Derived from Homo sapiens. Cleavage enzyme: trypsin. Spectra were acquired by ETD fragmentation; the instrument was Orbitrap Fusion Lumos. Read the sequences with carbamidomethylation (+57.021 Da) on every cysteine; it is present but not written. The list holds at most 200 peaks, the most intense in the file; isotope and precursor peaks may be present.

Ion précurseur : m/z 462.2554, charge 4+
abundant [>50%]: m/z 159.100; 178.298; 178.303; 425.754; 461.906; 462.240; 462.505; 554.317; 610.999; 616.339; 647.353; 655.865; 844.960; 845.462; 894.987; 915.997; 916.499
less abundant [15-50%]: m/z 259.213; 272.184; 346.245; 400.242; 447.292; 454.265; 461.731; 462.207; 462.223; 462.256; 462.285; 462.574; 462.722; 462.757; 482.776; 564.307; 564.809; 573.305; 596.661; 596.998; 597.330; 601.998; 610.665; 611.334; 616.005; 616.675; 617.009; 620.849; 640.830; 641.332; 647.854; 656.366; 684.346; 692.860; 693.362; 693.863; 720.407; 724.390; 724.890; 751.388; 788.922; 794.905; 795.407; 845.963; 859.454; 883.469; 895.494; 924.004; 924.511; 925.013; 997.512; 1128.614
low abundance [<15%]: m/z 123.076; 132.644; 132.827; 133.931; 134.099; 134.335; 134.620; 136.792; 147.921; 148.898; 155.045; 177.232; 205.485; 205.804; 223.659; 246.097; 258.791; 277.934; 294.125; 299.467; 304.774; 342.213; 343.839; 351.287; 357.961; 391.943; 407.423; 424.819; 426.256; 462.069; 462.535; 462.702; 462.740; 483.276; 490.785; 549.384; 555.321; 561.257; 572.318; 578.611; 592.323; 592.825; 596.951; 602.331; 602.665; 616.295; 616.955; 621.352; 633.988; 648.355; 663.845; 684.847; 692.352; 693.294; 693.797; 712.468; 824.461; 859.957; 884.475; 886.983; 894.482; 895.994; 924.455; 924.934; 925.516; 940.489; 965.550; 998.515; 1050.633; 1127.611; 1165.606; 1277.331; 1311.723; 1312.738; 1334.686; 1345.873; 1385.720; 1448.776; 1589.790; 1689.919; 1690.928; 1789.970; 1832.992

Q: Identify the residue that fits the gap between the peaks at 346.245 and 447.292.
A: The observed gap, 101.047, agrees with the residue mass of threonine (T), 101.048.

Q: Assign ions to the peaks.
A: 159.100 z1 +R | 272.184 z2 +I | 400.242 z3 +Q | 554.317 z5 +GP | 425.754 z8++ +APK | 454.265 z9++ +G | 482.776 z10++ +G | 1127.611 z11 +Y | 564.307 z11++ | 620.849 z12++ +I | 751.388 z14++ +TC | 794.905 z15++ +S | 259.213 c2 +LK | 346.245 c3 +S | 447.292 c4 +T | 720.407 c6 +CI | 883.469 c7 +Y | 940.489 c8 +G | 997.512 c9 +G | 1165.606 c11 +AP | 647.353 c12++ +K | 724.390 c14++ +GP | 844.960 c16++ +QI | 555.321 z5+H | 965.550 z10+H | 1128.614 z11+H | 462.256 p++++ | 616.005 p+++ | 426.256 z8++ isotope | 483.276 z10++ isotope | 564.809 z11++ isotope | 621.352 z12++ isotope | 647.854 c12++ isotope | 648.355 c12++ 2nd isotope | 724.890 c14++ isotope | 795.407 z15++ isotope | 845.462 c16++ isotope | 845.963 c16++ 2nd isotope | 884.475 c7 isotope | 998.515 c9 isotope

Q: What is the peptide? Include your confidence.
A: LKSTCIYGGAPKGPQIR [99%]

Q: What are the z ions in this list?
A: z1, z2, z3, z5, z8, z9, z10, z11, z12, z14 and z15.

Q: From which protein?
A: Probable ATP-dependent RNA helicase DDX5 (DDX5, P17844), residues 196 to 212; the same sequence is also encoded elsewhere (other genes: 1).

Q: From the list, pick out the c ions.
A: c2, c3, c4, c6, c7, c8, c9, c11, c12, c14 and c16.